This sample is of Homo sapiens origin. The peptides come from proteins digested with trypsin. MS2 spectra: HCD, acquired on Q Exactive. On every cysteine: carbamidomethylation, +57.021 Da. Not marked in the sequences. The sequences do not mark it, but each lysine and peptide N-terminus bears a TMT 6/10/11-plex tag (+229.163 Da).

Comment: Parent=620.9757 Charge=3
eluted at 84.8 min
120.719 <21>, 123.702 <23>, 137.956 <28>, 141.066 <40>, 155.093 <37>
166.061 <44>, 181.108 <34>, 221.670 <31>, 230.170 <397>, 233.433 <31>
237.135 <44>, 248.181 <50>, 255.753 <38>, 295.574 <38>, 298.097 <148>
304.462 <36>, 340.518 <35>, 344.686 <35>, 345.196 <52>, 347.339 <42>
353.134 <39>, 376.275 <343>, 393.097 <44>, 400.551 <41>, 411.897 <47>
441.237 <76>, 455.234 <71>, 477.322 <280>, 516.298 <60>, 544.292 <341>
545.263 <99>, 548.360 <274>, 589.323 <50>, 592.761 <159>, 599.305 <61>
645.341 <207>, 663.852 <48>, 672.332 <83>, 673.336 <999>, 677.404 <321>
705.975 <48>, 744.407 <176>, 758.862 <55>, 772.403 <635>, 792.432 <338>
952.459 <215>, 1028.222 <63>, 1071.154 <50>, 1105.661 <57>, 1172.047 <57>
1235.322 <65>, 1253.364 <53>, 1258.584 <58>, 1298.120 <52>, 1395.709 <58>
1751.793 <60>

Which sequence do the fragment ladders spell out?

The precursor appears at m/z 620.9757 with charge 3+; its neutral mass is 1859.905 Da.

Take water plus a proton (19.018) as the start and read the y series from the C-terminus:
y1 376.275: +357.257 = K(+229.16)
y2 477.322: +101.047 = T
y3 548.360: +71.038 = A
y4 677.404: +129.044 = E
y5 792.432: +115.028 = D
y6 952.459: +160.027 = C(+57.02)
What remains between the final y ion and the whole peptide (MH+)? 908.45 = an open gap

b ions in order from the N-terminus, measured from a proton (1.007):
b1 345.196: +344.189 = D with the terminal +229.16
b3 544.292: +199.096 = a gap (could be A + Q, in either order)
b4 673.336: +129.044 = E
b5 772.403: +99.067 = V

The complement of y 952.459 lies 137.06 from b 772.403: H

Together the steps give D[199.096 Da]EVHCDEATK, with each open stretch written as its mass.

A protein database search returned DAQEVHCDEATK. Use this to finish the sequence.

199.096 = AQ (calculated 199.096)
Calculated mass 1859.909 Da; observed 1859.905 Da.

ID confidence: secure, 99%
Annotation: 230.170: tag ion | 237.135: int VH | 298.097: int HC | 345.196: b1 | 376.275: y1 | 455.234: b6 2+ | 477.322: y2 | 516.298: a3 | 544.292: b3 | 545.263: y7 2+ | 548.360: y3 | 592.761: b8 2+ | 645.341: a4 | 673.336: b4 | 677.404: y4 | 744.407: a5 | 758.862: y11 2+ | 772.403: b5 | 792.432: y5 | 952.459: y6